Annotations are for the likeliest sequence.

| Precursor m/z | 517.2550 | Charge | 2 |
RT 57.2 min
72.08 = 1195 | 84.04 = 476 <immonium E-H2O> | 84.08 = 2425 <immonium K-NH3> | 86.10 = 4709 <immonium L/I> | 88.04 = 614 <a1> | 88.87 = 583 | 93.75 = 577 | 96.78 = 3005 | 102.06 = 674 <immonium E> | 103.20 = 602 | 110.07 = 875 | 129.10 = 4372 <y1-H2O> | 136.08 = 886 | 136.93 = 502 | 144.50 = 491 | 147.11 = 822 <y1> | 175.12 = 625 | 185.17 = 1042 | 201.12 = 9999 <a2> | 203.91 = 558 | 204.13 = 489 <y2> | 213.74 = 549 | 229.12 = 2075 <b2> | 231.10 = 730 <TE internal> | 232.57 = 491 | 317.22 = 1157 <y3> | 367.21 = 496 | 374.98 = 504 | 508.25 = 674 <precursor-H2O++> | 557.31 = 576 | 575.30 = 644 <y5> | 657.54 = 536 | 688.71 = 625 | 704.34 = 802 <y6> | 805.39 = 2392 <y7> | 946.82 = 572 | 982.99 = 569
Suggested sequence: DLTEEELGK
Confidence in the match: secure, 99%
Could also be: n/a
Molecular formula: C43H72N10O19; Calculated monoisotopic mass: 1032.4975 Da; Precursor mass error: -2.0 ppm; Share of listed intensity explained: 68%; Cleavages seen: 6 of 8; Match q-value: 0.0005; Species: Bacillus subtilis

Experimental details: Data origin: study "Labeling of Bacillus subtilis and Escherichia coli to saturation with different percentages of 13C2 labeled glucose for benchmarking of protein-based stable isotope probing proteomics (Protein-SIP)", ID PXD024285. Organisms in this study: Escherichia coli and Bacillus subtilis subsp. subtilis 6051-HGW. The sample: strain: ATCC 6051; material: cells; medium: Bacillus minimal medium with glucose; treatment: glucose-2-13C labeling; dose: 0% 13C2 glucose (natural abundance). Proteins were cut into peptides with trypsin. Instrument: Q Exactive Plus, HCD.